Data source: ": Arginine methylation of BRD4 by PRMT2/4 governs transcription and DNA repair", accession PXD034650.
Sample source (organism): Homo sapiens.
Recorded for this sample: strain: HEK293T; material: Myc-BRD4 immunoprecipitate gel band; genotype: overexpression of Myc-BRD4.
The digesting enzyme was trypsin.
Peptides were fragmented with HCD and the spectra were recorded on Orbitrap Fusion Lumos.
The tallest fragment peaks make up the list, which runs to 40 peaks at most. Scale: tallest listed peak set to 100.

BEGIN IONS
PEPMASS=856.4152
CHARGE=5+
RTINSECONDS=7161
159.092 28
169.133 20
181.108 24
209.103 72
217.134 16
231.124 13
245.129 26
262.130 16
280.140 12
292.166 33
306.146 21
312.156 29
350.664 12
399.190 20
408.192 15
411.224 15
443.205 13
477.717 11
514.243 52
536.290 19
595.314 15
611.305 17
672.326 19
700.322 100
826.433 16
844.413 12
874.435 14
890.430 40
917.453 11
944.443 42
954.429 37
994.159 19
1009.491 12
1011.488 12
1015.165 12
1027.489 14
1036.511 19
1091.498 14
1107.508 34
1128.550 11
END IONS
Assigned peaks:
  595.314 y5
  954.429 y8
  477.717 y8++
  1091.498 y9
  209.103 b2
  280.140 b3
  443.205 b4
  514.243 b5
  700.322 b6
  350.664 b6++
  399.190 b7++
  944.443 b8
  1107.508 b9
  890.430 y8-CH4SO
  1027.489 y9-CH4SO
  262.130 b3-H2O
  181.108 a2
  672.326 a6
  217.134 internal-PF-CO
  245.129 internal-PF
  306.146 internal-AAY
  312.156 internal-PVD
  408.192 internal-PFY
  411.224 internal-PVDV
  611.305 internal-PVDVEA
  159.092 imm(W)
Best candidate: HAAYAWPFYK[+14.0157]PVDVEALGLHDYC[+57.0215]DIIKHPM[+15.9949]DM[+15.9949]STIK
Certainty: 45%
Other possibilities: HAAYAWPFYKPVDVEALGLHDYC[+57.0215]DIIK[+14.0157]HPM[+15.9949]DM[+15.9949]STIK (confidence 45%)